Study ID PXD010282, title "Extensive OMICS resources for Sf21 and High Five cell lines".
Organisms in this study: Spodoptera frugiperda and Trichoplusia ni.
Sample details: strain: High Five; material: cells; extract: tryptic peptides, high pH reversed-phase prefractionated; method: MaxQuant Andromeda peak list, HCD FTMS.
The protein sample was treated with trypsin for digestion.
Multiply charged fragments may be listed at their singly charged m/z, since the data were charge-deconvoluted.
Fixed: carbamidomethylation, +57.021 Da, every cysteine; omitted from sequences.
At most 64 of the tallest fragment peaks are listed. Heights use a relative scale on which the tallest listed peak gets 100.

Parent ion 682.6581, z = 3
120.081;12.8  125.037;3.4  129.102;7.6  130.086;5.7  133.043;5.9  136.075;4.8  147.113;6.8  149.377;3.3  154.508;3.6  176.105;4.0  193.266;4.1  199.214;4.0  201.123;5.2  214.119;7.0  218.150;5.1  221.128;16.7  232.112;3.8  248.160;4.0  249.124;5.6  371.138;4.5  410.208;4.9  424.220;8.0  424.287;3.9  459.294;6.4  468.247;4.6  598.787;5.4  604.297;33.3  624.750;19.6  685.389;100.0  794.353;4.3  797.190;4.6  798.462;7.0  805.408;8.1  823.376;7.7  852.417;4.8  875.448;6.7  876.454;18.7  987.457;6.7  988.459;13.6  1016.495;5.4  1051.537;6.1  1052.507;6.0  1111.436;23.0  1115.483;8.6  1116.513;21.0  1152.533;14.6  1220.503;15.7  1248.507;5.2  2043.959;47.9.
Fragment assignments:
ion	m/z
y1 +K	147.113
y2 +A	218.150
y4 +LQ	459.294
y6 +PE	685.389
y7 +I	798.462
y13²⁺	823.376
b9	1111.436
b10 +H	1248.507
b10²⁺	624.750
b13²⁺ +IPE	794.353
y1-H2O	129.102
y1-NH3	130.086
y2-NH3	201.123
y10-NH3²⁺	604.297
a10	1220.503
int. PELQ	468.247
imm(C(cam))	133.043
imm(Y)	136.075
Plausible peptides:
- TGNKEEYECHIPELQAK - 0.90
Formula: C87H136N24O31S; Theoretical neutral mass: 2044.9524 Da; Matched intensity: 50%; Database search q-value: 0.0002; From protein: Endoplasmic reticulum lectin 1 (LOC113497153, A0A7E5VVJ3); Protein's organism: Trichoplusia ni; Measured neutral mass: 2044.952 Da